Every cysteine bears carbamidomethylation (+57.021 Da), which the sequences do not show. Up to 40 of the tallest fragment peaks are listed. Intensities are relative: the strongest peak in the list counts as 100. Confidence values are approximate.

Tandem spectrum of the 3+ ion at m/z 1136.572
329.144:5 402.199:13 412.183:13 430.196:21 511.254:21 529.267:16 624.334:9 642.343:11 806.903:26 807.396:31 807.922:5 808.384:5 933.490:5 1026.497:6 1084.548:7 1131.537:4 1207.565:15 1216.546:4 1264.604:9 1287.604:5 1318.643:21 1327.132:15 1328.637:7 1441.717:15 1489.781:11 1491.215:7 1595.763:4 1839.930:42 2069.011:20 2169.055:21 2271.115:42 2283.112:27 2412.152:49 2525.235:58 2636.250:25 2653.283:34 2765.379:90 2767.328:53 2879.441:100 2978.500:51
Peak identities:
y13^2: 806.903
y15: 1839.930
y17: 2069.011
y18^2: 1084.548
y19: 2283.112
y20: 2412.152
y21: 2525.235
y22: 2653.283
y22^2: 1327.132
y24: 2879.441
y25: 2978.500
y25^2: 1489.781
b5: 430.196
b6: 529.267
b7: 642.343
y13-NH3: 1595.763
y17-NH3^2: 1026.497
y22-NH3: 2636.250
y22-NH3^2: 1318.643
b5-H2O: 412.183
b6-H2O: 511.254
b7-H2O: 624.334
a5: 402.199
Candidates:
#1 TGN[Deamidated]GVVILQIEDVNDNIPVIQRPDLNMCNR | highly likely, 85%
PTMs: deamidation on N3
Monoisotopic mass: 3406.6973 Da
Intensity explained: 65%
Bonds covered: 11 of 29
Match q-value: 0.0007
Neutral mass: 3406.694 Da
Residues the ladder does not order: T1-V5, N14-D15, N16-I17, P18-R30

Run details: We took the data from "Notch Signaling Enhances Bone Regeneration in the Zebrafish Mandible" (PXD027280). The biological material was derived from Danio rerio. Sample details: material: regenerating mandible tissue. The proteins were cleaved with trypsin. Tandem mass spectra were obtained on Q Exactive HF. Fragments with a clear isotope pattern were recalculated as singly charged ions.